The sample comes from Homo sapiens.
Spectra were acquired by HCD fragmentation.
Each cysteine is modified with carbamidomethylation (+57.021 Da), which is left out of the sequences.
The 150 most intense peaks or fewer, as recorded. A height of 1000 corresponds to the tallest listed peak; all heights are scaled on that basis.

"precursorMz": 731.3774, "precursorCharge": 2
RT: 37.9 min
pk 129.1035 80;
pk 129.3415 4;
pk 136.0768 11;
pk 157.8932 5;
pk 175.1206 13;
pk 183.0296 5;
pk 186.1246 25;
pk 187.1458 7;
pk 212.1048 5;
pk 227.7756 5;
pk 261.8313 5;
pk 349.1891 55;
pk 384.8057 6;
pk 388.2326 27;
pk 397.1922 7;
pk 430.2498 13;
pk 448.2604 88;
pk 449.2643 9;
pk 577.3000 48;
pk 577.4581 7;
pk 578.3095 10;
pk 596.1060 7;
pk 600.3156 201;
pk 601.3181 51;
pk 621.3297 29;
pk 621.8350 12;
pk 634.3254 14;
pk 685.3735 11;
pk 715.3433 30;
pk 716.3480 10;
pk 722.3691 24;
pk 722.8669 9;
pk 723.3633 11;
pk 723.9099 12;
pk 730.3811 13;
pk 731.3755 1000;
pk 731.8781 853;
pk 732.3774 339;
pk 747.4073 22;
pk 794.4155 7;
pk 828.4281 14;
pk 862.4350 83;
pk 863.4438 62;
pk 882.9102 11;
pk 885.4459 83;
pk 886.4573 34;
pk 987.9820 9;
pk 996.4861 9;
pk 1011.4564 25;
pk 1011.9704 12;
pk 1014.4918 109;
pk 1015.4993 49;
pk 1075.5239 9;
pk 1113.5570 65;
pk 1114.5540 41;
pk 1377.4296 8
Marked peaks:
136.0768,imm Y
175.1206,y1
186.1246,internal GK
349.1891,b3
388.2326,y3
430.2498,b4-18
448.2604,b4
449.2643,b4+i
577.3000,b5
600.3156,y5
601.3181,y5+i
621.3297,y11^2
621.8350,y11^2+i
634.3254,b6
715.3433,y6
716.3480,y6+i
722.3691,prec-18^2
722.8669,prec-18^2+i
723.3633,prec-18^2+2i
731.3755,prec^2
731.8781,prec^2+i
732.3774,prec^2+2i
747.4073,b7
828.4281,y7
862.4350,b8
863.4438,b8+i
885.4459,y8
886.4573,y8+i
996.4861,y9-18
1014.4918,y9
1015.4993,y9+i
1113.5570,y10
1114.5540,y10+i
Candidate: YGKVEGLDPDNVR
Conf.: confident
PTMs: none | Elemental formula: C63H100N18O22 | Calculated monoisotopic mass: 1460.7260 Da | Precursor mass error: +9.8 ppm | Share of listed intensity explained: 93% | From protein: G-patch domain and KOW motifs-containing protein (GPKOW, Q92917) | Protein positions: 258-270 | Observed mass: 1460.740 Da | Stretches of unproven order: Y1-G2, P9-D10, N11-V12